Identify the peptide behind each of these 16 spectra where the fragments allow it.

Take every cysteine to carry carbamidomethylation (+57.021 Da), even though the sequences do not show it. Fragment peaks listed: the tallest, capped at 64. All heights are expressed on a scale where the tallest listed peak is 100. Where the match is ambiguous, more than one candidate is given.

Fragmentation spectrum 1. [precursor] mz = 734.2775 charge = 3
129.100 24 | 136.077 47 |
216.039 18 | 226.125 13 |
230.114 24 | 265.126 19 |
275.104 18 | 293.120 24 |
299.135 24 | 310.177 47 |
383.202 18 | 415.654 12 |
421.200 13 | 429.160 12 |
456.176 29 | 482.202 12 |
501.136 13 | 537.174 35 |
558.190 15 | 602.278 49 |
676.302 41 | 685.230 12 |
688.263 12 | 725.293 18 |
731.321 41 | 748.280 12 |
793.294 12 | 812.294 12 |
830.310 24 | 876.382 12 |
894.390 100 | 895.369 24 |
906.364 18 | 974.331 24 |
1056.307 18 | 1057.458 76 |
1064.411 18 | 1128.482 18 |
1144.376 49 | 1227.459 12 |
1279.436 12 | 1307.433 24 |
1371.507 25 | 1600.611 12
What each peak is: [(310.177, "y2 +YK"), (602.278, "y4 +YE"), (731.321, "y5 +E"), (894.390, "y6 +Y"), (1057.458, "y7 +Y"), (1128.482, "y8 +A"), (1371.507, "y9 +Y[Phospho]"), (830.310, "b7"), (415.654, "b7^2"), (537.174, "b8^2 +Y[Phospho]"), (1144.376, "b9 +A"), (1307.433, "b10 +Y"), (129.100, "y1-H2O"), (421.200, "y3-H2O"), (876.382, "y6-H2O"), (383.202, "b4-H2O"), (812.294, "b7-H2O"), (1056.307, "b8-NH3"), (1279.436, "a10"), (456.176, "internal-YYE"), (501.136, "internal-GEY[Phospho]A"), (136.077, "immonium Y")]
Peptide matches: {"ASNKY[Phospho]GEY[Phospho]AYYEYEYK": "low, 60%", "AS[Phospho]NKYGEY[Phospho]AYYEYEYK": "very low, 25%"}
The fragments leave the site open.

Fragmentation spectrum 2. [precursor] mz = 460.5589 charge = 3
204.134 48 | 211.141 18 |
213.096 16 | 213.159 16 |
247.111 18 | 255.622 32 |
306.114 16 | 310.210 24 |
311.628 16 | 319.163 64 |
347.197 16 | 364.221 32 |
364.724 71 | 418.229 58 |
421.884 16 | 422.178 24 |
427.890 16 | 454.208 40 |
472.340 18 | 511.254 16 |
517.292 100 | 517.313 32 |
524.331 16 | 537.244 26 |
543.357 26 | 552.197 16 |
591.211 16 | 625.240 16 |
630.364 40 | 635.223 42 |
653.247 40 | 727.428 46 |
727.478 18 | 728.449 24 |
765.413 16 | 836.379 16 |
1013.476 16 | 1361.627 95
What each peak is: [(204.134, "y2 +GK"), (319.163, "y3 +D"), (418.229, "y4 +V"), (517.292, "y5 +V"), (727.428, "y7 +PI"), (364.221, "y7^2"), (552.197, "b4"), (653.247, "b5 +T"), (454.208, "b4-H3PO4"), (635.223, "b5-H2O"), (765.413, "b7-H3PO4"), (213.159, "internal-IV"), (310.210, "internal-PIV")]
Peptide matches: {"NRS[Phospho]NTPIVVDGK": "high, 98%"}

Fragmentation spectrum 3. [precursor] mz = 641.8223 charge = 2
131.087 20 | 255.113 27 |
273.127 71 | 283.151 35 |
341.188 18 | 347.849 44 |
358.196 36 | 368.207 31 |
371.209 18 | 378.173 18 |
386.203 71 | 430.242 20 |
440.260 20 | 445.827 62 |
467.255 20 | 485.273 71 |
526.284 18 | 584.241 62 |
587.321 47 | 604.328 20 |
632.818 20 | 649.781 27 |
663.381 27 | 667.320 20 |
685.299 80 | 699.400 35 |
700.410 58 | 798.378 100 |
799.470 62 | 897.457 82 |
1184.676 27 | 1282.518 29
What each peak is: [(584.241, "y6"), (685.299, "y7 +T"), (798.378, "y8 +L"), (897.457, "y9 +V"), (386.203, "b5"), (485.273, "b6 +V"), (699.400, "b8 +LT"), (587.321, "y7-H3PO4"), (700.410, "y8-H3PO4"), (799.470, "y9-H3PO4"), (255.113, "b4-H2O"), (467.255, "b6-H2O"), (632.818, "precursor-H2O^2")]
Peptide matches: {"SAGGIVLTGS[Phospho]AAAK": "medium, 80%", "SAGGIVLT[Phospho]GSAAAK": "very low, 5%"}
The fragments leave the site open.

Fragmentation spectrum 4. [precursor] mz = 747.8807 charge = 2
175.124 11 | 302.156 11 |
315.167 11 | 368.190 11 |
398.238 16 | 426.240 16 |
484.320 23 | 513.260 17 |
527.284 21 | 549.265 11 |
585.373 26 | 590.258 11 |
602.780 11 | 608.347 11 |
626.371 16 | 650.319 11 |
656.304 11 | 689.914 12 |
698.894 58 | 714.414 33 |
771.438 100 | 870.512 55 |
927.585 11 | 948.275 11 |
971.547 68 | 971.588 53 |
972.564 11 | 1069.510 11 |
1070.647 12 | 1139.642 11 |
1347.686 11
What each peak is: [(484.320, "y4"), (585.373, "y5 +T"), (714.414, "y6 +E"), (771.438, "y7 +G"), (870.512, "y8 +V"), (971.547, "y9 +T"), (1139.642, "y11-H3PO4"), (426.240, "b5-H3PO4"), (527.284, "b6-H3PO4"), (698.894, "precursor-H3PO4^2")]
Peptide matches: {"LSGS[Phospho]VTVGETPVIR": "medium, 80%", "LS[Phospho]GSVTVGETPVIR": "very low, 20%"}
The fragments leave the site open.

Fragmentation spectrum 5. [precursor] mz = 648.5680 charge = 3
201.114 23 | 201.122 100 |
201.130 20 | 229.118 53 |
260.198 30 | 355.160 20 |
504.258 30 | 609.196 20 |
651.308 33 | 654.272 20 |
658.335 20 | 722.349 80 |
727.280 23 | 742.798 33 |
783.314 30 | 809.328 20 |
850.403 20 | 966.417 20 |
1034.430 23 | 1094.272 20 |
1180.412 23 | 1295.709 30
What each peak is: [(260.198, "y2 +IK"), (504.258, "y4 +ED"), (651.308, "y5 +M[Oxidation]"), (722.349, "y6 +A"), (850.403, "y7 +Q"), (229.118, "b2 +DI"), (355.160, "b4-H3PO4"), (201.122, "a2")]
Peptide matches: {"DIGS[Phospho]ES[Phospho]TEDQAM[Oxidation]EDIK": "low, 40%", "DIGS[Phospho]EST[Phospho]EDQAM[Oxidation]EDIK": "very low, 25%", "DIGSES[Phospho]T[Phospho]EDQAM[Oxidation]EDIK": "very low, 20%"}
The fragments leave the site open.

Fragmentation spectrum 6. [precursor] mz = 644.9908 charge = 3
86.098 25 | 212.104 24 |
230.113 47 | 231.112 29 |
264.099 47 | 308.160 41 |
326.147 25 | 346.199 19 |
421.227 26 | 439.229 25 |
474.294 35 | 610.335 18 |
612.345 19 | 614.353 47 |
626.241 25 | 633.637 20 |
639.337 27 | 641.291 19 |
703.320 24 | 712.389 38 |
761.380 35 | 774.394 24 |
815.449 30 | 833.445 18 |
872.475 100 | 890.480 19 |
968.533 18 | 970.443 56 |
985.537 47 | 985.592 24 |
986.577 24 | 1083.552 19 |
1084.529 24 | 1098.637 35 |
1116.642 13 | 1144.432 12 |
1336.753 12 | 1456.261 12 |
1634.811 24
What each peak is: [(641.291, "y5"), (970.443, "y9"), (761.380, "y14^2"), (1634.811, "y15 +I"), (212.104, "b2 +NP"), (614.353, "y6-H3PO4"), (815.449, "y8-H3PO4"), (872.475, "y9-H3PO4"), (985.537, "y10-H3PO4"), (1098.637, "y11-H3PO4"), (1336.753, "y13-H3PO4"), (712.389, "y14-H3PO4^2"), (774.394, "b16-H3PO4^2"), (326.147, "internal-STH"), (439.229, "internal-ISTH"), (86.098, "immonium L/I")]
Peptide matches: {"NPSISTHLLGSNASS[Phospho]VIR": "low, 50%", "NPSISTHLLGSNAS[Phospho]SVIR": "low, 45%"}
The fragments leave the site open.

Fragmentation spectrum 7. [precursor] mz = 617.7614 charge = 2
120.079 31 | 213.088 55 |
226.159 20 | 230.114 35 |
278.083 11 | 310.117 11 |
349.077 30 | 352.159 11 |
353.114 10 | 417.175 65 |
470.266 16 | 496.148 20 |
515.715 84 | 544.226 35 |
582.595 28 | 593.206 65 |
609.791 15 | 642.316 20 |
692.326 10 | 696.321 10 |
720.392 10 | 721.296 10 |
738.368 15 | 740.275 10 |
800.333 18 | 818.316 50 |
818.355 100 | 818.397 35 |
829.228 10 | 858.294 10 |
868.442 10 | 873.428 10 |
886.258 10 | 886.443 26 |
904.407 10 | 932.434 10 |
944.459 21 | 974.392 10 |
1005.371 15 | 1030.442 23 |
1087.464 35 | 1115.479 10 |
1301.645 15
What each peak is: [(349.077, "y2 +SY[Phospho]"), (496.148, "y3 +F"), (593.206, "y4 +P"), (721.296, "y5 +K"), (818.355, "y6 +P"), (1030.442, "y8 +PD"), (515.715, "y8^2"), (1087.464, "y9 +G"), (544.226, "y9^2"), (417.175, "b4"), (642.316, "b6 +PK"), (886.443, "b8 +PF"), (800.333, "y6-H2O"), (868.442, "b8-H2O"), (213.088, "internal-PD"), (120.079, "immonium F")]
Peptide matches: {"FGPDPKPFSY[Phospho]": "fairly high, 95%"}

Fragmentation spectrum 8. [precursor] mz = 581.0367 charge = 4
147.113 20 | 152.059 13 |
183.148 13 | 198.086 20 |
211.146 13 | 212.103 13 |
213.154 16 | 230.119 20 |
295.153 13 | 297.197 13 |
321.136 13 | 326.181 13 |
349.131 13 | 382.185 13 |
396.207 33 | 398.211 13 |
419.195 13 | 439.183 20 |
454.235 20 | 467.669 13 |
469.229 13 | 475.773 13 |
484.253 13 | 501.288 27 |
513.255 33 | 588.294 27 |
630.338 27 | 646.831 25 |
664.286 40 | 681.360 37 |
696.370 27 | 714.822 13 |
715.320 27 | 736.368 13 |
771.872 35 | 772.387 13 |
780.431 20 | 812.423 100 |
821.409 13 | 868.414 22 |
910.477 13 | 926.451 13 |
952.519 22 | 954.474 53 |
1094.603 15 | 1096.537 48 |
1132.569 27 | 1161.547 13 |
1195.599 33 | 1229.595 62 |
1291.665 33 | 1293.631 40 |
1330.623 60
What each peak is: [(147.113, "y1 +K"), (812.423, "y8"), (926.451, "y9 +N"), (664.286, "y12^2 +PS[Phospho]H"), (714.822, "y13^2 +T"), (736.368, "y21^3"), (1132.569, "y22^2 +G"), (212.103, "b3 +GGP"), (681.360, "b8"), (780.431, "b9 +V"), (1229.595, "y12-H3PO4"), (1330.623, "y13-H3PO4"), (868.414, "y16-H2O^2"), (439.183, "internal-PPED"), (454.235, "internal-PLADG")]
Peptide matches: {"GGPLADGIVITPS[Phospho]HNPPEDGGIK": "fairly high, 85%", "GGPLADGIVIT[Phospho]PSHNPPEDGGIK": "very low, 5%"}
The fragments leave the site open.

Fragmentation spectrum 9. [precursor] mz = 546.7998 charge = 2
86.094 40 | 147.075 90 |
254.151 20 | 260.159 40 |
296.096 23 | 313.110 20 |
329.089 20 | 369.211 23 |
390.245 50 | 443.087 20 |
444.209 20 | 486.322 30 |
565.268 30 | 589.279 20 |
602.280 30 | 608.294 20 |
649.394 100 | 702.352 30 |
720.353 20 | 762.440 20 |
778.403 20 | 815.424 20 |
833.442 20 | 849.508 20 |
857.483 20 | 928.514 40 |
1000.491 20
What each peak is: [(147.075, "y1 +Q"), (260.159, "y2 +L"), (486.322, "y4 +LL"), (649.394, "y5 +Y"), (849.508, "y7 +SI"), (444.209, "b5"), (720.353, "b7 +YL"), (833.442, "b8 +L"), (313.110, "b4-H2O"), (702.352, "b7-H2O"), (815.424, "b8-H2O"), (928.514, "b9-H2O"), (86.094, "immonium L/I")]
Peptide matches: {"GDASIYLLLQ": "fairly high, 90%"}

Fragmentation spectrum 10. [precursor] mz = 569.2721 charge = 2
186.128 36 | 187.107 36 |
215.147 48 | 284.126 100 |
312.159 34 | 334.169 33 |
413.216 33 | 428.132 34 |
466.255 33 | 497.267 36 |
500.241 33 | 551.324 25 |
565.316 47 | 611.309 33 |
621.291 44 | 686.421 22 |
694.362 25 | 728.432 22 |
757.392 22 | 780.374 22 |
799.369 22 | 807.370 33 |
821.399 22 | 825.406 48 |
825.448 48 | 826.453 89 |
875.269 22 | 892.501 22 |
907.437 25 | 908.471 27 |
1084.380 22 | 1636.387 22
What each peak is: nothing assigned
Peptide matches: no confident match

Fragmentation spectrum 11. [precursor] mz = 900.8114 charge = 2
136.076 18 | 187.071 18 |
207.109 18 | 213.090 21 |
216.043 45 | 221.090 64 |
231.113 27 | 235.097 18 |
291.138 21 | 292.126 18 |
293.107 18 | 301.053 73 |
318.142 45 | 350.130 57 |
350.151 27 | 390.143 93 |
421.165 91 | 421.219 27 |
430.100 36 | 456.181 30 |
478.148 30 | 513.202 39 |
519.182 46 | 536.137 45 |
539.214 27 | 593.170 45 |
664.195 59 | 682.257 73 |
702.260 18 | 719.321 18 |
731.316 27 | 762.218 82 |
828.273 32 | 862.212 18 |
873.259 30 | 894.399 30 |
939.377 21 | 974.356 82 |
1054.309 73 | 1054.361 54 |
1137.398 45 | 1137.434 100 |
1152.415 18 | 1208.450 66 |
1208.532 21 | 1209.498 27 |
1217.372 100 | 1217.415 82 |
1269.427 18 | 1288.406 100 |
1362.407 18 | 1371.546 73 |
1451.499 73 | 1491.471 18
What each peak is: [(390.143, "y2 +Y[Phospho]K"), (519.182, "y3 +E"), (682.257, "y4 +Y"), (974.356, "y6 +YE"), (1137.434, "y7 +Y"), (1208.450, "y8 +A"), (1451.499, "y9 +Y[Phospho]"), (221.090, "b2 +YG"), (350.130, "b3 +E"), (593.170, "b4 +Y[Phospho]"), (664.195, "b5 +A"), (430.100, "internal-GEY[Phospho]"), (136.076, "immonium Y"), (216.043, "immonium Y(ph)")]
Peptide matches: {"YGEY[Phospho]AYYEYEY[Phospho]K": "low, 55%", "Y[Phospho]GEYAYYEYEY[Phospho]K": "very low, 25%", "YGEYAY[Phospho]YEYEY[Phospho]K": "very low, 5%"}
The fragments leave the site open.

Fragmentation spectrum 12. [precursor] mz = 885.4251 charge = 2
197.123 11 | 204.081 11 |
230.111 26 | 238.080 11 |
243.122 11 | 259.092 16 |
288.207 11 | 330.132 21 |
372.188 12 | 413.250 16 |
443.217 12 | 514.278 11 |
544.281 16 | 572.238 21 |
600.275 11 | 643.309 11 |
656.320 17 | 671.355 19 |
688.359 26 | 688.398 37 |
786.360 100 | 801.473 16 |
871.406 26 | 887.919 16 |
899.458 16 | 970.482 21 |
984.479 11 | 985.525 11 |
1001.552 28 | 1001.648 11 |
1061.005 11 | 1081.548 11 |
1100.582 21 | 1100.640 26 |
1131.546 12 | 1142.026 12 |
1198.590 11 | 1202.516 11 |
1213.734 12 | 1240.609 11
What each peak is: [(288.207, "y2 +LR"), (786.360, "y6"), (899.458, "y7 +I"), (970.482, "y8 +A"), (1198.590, "y10 +VE"), (330.132, "b3 +EAE"), (871.406, "b8"), (984.479, "b9 +I"), (1081.548, "b10 +P"), (801.473, "y7-H3PO4"), (1001.552, "y9-H3PO4"), (443.217, "internal-AEEL")]
Peptide matches: {"EAEELVEAIPYAS[Phospho]LR": "fairly high, 85%", "EAEELVEAIPY[Phospho]ASLR": "very low, 15%"}
The fragments leave the site open.

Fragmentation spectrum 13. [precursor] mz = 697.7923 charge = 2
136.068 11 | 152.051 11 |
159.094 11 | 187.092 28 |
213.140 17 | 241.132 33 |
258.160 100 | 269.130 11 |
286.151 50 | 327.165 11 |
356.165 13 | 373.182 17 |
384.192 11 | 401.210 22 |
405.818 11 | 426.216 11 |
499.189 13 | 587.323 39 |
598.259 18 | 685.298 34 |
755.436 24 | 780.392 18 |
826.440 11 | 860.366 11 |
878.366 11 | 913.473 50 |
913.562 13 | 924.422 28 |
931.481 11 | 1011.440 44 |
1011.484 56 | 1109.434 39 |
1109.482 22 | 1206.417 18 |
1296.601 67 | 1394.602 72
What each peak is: [(499.189, "y4"), (598.259, "y5 +V"), (685.298, "y6 +S"), (1109.434, "y10"), (286.151, "b2 +WV"), (373.182, "b3 +S"), (401.210, "y4-H3PO4"), (587.323, "y6-H3PO4"), (924.422, "y9-H3PO4"), (1011.440, "y10-H3PO4"), (426.216, "b4-H2O"), (878.366, "b8-H2O"), (258.160, "a2"), (159.094, "immonium W")]
Peptide matches: {"WVSAS[Phospho]VSVGS[Phospho]QK": "fairly high, 85%"}

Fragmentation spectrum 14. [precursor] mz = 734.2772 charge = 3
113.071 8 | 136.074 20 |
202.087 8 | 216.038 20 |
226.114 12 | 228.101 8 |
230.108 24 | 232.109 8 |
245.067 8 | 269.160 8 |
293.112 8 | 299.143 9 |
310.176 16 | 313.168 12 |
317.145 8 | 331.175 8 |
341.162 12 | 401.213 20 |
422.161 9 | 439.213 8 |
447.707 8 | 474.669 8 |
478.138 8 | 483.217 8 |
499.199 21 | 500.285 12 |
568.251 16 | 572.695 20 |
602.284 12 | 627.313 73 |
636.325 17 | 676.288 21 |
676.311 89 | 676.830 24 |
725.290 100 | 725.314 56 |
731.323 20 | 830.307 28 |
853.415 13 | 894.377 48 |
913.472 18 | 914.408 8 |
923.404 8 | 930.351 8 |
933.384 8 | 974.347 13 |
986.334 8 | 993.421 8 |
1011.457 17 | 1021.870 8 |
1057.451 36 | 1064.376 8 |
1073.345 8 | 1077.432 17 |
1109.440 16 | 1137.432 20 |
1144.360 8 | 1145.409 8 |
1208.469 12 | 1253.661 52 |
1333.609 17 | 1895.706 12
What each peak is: [(310.176, "y2 +YK"), (439.213, "y3 +E"), (602.284, "y4 +Y"), (731.323, "y5 +E"), (894.377, "y6 +Y"), (447.707, "y6^2"), (1057.451, "y7 +Y"), (1021.870, "y14^2"), (401.213, "b4"), (830.307, "b7 +Y[Phospho]GE"), (1073.345, "b8 +Y[Phospho]"), (1144.360, "b9 +A"), (572.695, "b9^2"), (478.138, "internal-Y[Phospho]AY"), (136.074, "immonium Y")]
Peptide matches: {"ASNKY[Phospho]GEY[Phospho]AYYEYEYK": "high, 98%"}

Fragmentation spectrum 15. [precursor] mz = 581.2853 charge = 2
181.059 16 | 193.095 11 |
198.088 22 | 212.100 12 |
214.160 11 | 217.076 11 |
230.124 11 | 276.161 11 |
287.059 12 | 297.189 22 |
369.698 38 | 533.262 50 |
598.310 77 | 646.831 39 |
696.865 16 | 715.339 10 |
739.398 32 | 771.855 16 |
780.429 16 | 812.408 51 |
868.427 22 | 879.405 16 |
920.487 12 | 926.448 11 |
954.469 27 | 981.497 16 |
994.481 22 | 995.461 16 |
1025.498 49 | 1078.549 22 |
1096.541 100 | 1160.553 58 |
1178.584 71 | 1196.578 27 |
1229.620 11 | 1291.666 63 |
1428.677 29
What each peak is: nothing assigned
Peptide matches: no confident match

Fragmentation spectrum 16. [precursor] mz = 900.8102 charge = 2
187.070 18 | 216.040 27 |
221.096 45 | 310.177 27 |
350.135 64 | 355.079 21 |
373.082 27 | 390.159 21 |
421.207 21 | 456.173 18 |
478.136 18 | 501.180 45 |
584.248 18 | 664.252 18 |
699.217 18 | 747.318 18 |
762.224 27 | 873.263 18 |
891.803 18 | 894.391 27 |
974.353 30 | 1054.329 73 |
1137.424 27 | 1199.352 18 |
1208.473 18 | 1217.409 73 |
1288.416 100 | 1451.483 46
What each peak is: [(310.177, "y2 +YK"), (1054.329, "y6"), (1288.416, "y8 +AY"), (1451.483, "y9 +Y"), (221.096, "b2 +YG"), (350.135, "b3 +E"), (421.207, "y3-H2O"), (1199.352, "y7-H2O"), (891.803, "precursor-H2O^2"), (187.070, "internal-GE"), (373.082, "internal-Y[Phospho]E"), (478.136, "internal-AYY[Phospho]"), (216.040, "immonium Y(ph)")]
Peptide matches: {"YGEYAYY[Phospho]EY[Phospho]EYK": "low, 40%", "YGEYAY[Phospho]Y[Phospho]EYEYK": "very low, 20%", "YGEYAYYEY[Phospho]EY[Phospho]K": "very low, 20%", "YGEYAY[Phospho]YEY[Phospho]EYK": "very low, 5%"}
The fragments leave the site open.

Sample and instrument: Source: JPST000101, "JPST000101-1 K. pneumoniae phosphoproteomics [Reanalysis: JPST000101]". Sample source (organism): Klebsiella pneumoniae. Peptides were generated by digestion with trypsin. The instrument in this experiment was TripleTOF 5600.